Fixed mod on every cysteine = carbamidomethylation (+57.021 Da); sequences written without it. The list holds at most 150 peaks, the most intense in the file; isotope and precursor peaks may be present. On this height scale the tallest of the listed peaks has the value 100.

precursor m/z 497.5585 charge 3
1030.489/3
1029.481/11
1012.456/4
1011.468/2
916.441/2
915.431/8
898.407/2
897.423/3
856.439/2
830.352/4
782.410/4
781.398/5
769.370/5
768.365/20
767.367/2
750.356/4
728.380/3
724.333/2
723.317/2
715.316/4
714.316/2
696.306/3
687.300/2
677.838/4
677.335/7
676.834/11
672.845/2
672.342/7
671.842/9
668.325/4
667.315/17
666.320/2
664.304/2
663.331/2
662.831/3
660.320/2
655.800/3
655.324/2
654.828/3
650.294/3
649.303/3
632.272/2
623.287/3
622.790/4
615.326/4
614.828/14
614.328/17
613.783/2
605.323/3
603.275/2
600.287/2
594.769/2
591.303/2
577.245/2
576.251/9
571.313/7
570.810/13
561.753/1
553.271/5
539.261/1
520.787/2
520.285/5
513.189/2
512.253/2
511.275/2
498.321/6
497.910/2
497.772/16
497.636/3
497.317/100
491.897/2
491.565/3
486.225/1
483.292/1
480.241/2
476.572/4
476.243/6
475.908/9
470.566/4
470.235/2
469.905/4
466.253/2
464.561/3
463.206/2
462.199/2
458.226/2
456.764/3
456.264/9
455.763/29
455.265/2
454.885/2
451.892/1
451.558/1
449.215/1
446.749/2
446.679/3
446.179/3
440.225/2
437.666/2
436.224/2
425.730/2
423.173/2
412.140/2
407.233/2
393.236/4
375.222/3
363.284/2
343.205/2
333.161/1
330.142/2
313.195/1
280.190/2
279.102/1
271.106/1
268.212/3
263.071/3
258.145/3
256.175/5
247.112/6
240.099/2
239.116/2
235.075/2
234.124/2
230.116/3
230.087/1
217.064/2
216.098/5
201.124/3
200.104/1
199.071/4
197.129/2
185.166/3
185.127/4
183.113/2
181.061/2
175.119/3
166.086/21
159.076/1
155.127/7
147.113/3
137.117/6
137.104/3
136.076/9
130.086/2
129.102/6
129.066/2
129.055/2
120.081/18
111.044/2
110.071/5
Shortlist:
1. VM[+15.9949]SQNFTNCHTK[+8.0142] [near certain]
Formula: C54[13C]6H95N17[15N]2O21S2
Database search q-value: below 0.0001
From protein: Ras GTPase-activating protein-binding protein 1 (G3BP1, Q13283)
Location: 65-76
Organism: Homo sapiens
Neutral mass: 1489.654 Da
Order not fixed by the main ion series: S3-Q4
Peak assignments: 110.071 imm H; 120.081 imm F; 137.117 y1-H2O+; 155.127 y1+; 183.113 b2-CH4SO+; 247.112 b2+; 256.175 y2+; 330.142 int(SQN); 375.222 y3-H2O+; 393.236 y3+; 412.140 int(NCH); 449.215 y7-H2O++; 458.226 y7++; 462.199 b4+; 491.565 prec-H2O+++; 491.897 prec-H2O+++ isotope; 512.253 b5-CH4SO+; 513.189 int(TNCH); 553.271 y4+; 576.251 b5+; 613.783 y10-H2O++; 622.790 y10++; 623.287 y10++ isotope; 649.303 y5-H2O+; 650.294 y5-NH3+; 664.304 y11-CH4SO++; 667.315 y5+; 668.325 y5+ isotope; 687.300 y11-H2O++; 696.306 y11++; 723.317 b6+; 750.356 y6-H2O+; 768.365 y6+; 769.370 y6+ isotope; 897.423 y7-H2O+; 898.407 y7-NH3+; 915.431 y7+; 916.441 y7+ isotope; 1011.468 y8-H2O+; 1012.456 y8-NH3+; 1029.481 y8+; 1030.489 y8+ isotope

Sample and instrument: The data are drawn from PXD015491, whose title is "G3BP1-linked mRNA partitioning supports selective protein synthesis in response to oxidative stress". Sample species: Homo sapiens. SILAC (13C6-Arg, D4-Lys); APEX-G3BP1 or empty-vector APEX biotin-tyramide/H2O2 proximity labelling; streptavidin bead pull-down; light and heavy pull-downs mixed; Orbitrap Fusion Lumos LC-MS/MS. The sample: strain: PC-3; material: cells; extract: streptavidin pull-down of APEX-biotinylated proteins; silac mix: light empty-vector APEX control and heavy APEX-G3BP1. Digested with trypsin. Note that the data were acquired on Orbitrap Fusion Lumos with HCD fragmentation.